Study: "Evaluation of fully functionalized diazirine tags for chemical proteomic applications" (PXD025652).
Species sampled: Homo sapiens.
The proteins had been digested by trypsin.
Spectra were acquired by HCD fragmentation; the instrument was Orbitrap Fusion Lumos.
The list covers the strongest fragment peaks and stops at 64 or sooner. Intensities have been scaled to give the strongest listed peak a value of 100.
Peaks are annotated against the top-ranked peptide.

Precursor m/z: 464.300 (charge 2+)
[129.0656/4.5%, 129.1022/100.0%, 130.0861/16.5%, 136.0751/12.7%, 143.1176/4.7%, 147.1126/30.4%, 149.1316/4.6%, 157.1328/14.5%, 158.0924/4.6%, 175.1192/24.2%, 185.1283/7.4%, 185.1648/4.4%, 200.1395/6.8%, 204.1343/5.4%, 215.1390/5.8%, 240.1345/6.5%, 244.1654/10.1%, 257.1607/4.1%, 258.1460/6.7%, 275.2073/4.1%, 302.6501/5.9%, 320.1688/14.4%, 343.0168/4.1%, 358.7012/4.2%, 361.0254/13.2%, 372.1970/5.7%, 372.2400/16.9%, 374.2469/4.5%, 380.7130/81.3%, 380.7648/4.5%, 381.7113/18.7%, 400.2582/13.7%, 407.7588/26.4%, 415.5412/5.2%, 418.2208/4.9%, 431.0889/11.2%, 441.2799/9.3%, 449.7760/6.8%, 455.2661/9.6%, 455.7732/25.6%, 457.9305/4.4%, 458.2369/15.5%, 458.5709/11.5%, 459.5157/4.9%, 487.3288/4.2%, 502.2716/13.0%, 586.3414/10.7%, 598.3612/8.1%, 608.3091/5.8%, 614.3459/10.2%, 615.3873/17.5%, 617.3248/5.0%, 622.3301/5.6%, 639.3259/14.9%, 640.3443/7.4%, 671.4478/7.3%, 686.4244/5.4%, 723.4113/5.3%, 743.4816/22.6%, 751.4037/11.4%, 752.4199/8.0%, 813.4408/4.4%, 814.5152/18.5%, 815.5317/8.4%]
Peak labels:
| m/z | ion |
|---|---|
| 129.1022 | y1-H2O |
| 130.0861 | y1-NH3 |
| 147.1126 | y1 |
| 157.1328 | a2 |
| 185.1283 | b2 |
| 244.1654 | y4²⁺ |
| 257.1607 | y2-H2O |
| 258.1460 | y2-NH3 |
| 372.2400 | y6²⁺ |
| 374.2469 | y3 |
| 407.7588 | y7²⁺ |
| 441.2799 | b4 |
| 487.3288 | y4 |
| 598.3612 | y5-NH3 |
| 615.3873 | y5 |
| 743.4816 | y6 |
| 814.5152 | y7 |
Putative peptide: IAKQIVQK, confident, 99%
Elemental formula: C42H78N12O11
Calculated monoisotopic mass: 926.5913 Da
Intensity explained: 40%
Bond coverage: 6 of 7
Taxon: Homo sapiens
Residues the ladder does not order: V6-Q7